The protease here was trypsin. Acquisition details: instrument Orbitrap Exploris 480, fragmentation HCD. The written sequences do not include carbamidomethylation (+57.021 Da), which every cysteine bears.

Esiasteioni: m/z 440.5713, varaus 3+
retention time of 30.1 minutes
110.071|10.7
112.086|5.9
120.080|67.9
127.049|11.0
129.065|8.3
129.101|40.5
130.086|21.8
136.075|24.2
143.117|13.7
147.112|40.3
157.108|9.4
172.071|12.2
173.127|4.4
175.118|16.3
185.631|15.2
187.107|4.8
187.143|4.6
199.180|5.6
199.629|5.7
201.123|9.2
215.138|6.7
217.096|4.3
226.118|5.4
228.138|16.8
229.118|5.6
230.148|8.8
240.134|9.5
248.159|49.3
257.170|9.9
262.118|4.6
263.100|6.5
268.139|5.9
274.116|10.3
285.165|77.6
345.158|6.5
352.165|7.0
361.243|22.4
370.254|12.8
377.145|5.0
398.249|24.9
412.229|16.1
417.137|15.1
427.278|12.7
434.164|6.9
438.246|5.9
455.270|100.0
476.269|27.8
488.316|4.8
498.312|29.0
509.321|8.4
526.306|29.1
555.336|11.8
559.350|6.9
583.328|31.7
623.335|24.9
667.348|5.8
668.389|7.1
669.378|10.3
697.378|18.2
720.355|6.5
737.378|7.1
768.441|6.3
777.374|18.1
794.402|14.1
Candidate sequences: {"RQLGAGNFDITK": 0.99}
Mods: none
Precursor error: -5.5 ppm
Backbone bonds with an ion: 10 of 11
Observed mass: 1318.692 Da
Residues the ladder does not order: R1-Q2
Peak identities:
y1+: 147.112
y2+: 248.159
y3+: 361.243
y4+: 476.269
y5+: 623.335
y6+: 737.378
y7+: 794.402
b2+: 285.165
b3+: 398.249
b3++: 199.629
b4+: 455.270
b4++: 228.138
b5+: 526.306
b6+: 583.328
y1-H2O+: 129.101
y1-NH3+: 130.086
y2-H2O+: 230.148
y6-NH3+: 720.355
y7-NH3+: 777.374
b2-NH3+: 268.139
b4-NH3+: 438.246
a2+: 257.170
a3+: 370.254
a4+: 427.278
a5+: 498.312
a6+: 555.336
int. GA: 129.065
int. GN: 172.071
int. IT-CO: 187.143
int. DI-CO: 201.123
int. IT: 215.138
int. DI: 229.118
int. NF: 262.118
int. FD: 263.100
int. NFD: 377.145
int. GNFD: 434.164
R-NH3 immonium: 112.086
F immonium: 120.080